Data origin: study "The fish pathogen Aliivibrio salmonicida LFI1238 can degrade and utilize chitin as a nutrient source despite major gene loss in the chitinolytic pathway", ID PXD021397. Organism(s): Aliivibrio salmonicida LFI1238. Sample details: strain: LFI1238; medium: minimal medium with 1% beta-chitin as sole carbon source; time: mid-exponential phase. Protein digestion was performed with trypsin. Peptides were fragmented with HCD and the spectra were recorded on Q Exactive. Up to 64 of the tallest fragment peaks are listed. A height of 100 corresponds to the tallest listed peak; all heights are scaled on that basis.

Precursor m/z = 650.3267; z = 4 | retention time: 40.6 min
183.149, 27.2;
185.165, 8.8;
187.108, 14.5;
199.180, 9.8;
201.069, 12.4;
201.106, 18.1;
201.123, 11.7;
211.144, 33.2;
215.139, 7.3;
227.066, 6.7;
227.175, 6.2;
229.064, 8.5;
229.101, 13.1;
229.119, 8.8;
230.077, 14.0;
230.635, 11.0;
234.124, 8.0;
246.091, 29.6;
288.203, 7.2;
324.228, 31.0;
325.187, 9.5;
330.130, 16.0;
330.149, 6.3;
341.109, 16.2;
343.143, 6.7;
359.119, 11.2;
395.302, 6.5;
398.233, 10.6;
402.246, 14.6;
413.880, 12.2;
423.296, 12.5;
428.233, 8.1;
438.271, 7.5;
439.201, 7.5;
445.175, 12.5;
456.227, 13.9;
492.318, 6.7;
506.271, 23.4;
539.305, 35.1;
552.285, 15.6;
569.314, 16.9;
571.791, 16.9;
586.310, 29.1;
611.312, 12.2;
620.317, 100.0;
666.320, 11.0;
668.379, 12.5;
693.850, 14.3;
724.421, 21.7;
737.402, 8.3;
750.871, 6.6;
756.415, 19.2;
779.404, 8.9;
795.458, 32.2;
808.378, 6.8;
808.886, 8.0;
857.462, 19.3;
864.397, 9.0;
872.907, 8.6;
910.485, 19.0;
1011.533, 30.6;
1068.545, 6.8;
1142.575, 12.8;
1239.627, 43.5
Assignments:
288.20 y2
402.25 y3
539.31 y4
724.42 y6
795.46 y7
398.23 y7²⁺
910.49 y8
1011.53 y9
506.27 y9²⁺
1142.58 y10
571.79 y10²⁺
1239.63 y11
620.32 y11²⁺
413.88 y11³⁺
693.85 y12²⁺
750.87 y13²⁺
808.38 y14²⁺
872.91 y15²⁺
246.09 b2
343.14 b3
456.23 b4
569.31 b5
668.38 b6
611.31 y11-H2O²⁺
864.40 y15-NH3²⁺
229.06 b2-NH3
439.20 b4-NH3
552.29 b5-NH3
737.40 b7-H2O
428.23 a4
183.15 PL-CO internal
187.11 VS internal
199.18 LL-CO internal
201.11 PM-CO internal
201.12 VE-CO internal
211.14 PL internal
227.18 LL internal
229.10 PM internal
229.12 VE internal
230.08 DN internal
324.23 PLL internal
325.19 NPL internal
330.15 PMT internal
341.11 EDN-H2O internal
359.12 EDN internal
423.30 PLLV internal
438.27 NPLL internal
445.18 PMTD internal
808.89 y14²⁺ M+1
Shortlist:
#1 MNPLLVSVEDNFPMTDAGKHNIR (firm, 99%)
Modified residues: none
Calculated mass: 2597.2730 Da
Intensity explained: 82%
Bonds covered: 18 of 22
From protein: Putative outer membrane protein (VSAL_I0165, B6EPC2)
Position in protein: 86-108
Species: Aliivibrio salmonicida
Neutral mass: 2597.278 Da
Stretches of unproven order: M1-N2, S7-V8, G18-K19, I22-R23